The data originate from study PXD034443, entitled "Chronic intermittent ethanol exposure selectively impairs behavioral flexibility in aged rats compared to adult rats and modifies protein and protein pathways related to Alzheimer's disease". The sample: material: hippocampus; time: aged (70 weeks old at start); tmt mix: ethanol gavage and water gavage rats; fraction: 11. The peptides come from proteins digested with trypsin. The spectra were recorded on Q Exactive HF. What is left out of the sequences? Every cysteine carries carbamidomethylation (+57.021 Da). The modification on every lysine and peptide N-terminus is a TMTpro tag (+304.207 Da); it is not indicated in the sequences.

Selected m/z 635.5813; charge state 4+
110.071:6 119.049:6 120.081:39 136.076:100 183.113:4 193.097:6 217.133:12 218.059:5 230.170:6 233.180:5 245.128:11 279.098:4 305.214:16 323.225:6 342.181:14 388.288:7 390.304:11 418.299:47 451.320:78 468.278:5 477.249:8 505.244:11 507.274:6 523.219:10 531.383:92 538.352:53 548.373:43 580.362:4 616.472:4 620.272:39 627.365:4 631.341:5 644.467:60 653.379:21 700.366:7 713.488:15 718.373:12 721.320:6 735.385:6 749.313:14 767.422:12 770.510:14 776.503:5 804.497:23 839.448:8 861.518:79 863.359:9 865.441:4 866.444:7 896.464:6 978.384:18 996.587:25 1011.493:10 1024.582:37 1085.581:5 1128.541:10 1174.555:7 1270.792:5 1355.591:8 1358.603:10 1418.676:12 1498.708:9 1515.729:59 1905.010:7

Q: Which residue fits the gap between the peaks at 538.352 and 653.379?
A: That is a gap of 115.027, so it matches aspartate (D) (residue mass 115.027).

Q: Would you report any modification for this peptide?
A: No, none to report.

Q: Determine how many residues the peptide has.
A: 16 amino acid residues.

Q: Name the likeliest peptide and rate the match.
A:
- ILLCGYPPFYDENDSK [99%]

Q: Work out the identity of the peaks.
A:
imm. Y 136.076
b2 531.383
b5 861.518
y1 451.320
b3 644.467
y10 1515.729
y2 538.352
b1 418.299
PPFYD internal 620.272
imm. F 120.081
b6 1024.582
a6 996.587
b4 804.497
y3 653.379
tag ion 305.214
PPFYDE internal 749.313
PPF internal 342.181
y9 1418.676
PF-CO internal 217.133
y4 767.422
YPPF internal 505.244
a1 390.304
PF internal 245.128
PFYD internal 523.219
y6 1011.493
y10-NH3 1498.708
y7 1174.555
y5 896.464
CG internal 218.059
a4 776.503
a3 616.472
YD internal 279.098